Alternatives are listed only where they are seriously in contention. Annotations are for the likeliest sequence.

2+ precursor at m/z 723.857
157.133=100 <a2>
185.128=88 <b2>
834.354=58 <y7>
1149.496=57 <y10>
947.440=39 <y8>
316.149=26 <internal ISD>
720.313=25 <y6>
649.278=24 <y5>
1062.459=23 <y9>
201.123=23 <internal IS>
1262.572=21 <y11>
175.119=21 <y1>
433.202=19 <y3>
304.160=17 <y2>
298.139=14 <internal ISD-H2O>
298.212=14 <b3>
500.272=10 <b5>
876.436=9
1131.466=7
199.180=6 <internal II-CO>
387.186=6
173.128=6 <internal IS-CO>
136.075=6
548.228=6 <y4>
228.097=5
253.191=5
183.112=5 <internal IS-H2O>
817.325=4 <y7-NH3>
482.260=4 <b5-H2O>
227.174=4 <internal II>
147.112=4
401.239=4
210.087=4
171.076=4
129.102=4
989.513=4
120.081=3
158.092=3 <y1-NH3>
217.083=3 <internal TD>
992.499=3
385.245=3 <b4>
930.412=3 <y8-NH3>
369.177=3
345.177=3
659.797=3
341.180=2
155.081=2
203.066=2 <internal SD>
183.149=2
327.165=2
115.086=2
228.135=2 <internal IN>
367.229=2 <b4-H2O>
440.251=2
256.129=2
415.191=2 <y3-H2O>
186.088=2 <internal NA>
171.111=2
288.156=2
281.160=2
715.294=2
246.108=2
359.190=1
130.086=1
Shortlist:
1) AIISDINATDEER 0.99
Chemical formula: C59H99N17O25; Bonds covered: 11 of 12; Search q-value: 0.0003; Precursor neutral mass: 1445.699 Da

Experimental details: Peptides were produced with trypsin as the protease. Spectra were acquired on Q Exactive. Charge deconvolution was applied to those fragments whose charge was readable.